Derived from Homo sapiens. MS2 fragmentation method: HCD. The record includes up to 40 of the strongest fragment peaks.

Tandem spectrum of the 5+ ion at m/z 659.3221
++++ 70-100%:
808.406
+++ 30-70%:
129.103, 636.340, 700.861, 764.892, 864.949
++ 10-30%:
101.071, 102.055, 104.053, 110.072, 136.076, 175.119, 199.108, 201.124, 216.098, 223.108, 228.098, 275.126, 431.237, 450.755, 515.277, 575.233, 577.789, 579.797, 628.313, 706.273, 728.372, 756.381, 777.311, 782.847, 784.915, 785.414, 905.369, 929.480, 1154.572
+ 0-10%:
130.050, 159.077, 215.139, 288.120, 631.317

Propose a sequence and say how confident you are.
HHGDQMAQKSQSTQISQELEELRAEQQR (99%)

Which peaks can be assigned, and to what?
101.071 (Imm-Q); 102.055 (Imm-E); 104.053 (Imm-M); 110.072 (Imm-H); 175.119 (y1); 201.124 (IS internal); 216.098 (SQ internal); 275.126 (b2); 288.120 (b5^2+); 431.237 (y3); 450.755 (y7^2+); 515.277 (y8^2+); 575.233 (b5); 579.797 (y9^2+); 631.317 (y5); 636.340 (y10^2+); 700.861 (y11^2+); 706.273 (b6); 756.381 (y12-17^2+); 764.892 (y12^2+); 777.311 (b7); 782.847 (b14^2+); 808.406 (y13^2+); 864.949 (y14^2+); 905.369 (b8)

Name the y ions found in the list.
y1, y3, y5, y7, y8, y9, y10, y11, y12, y13 and y14.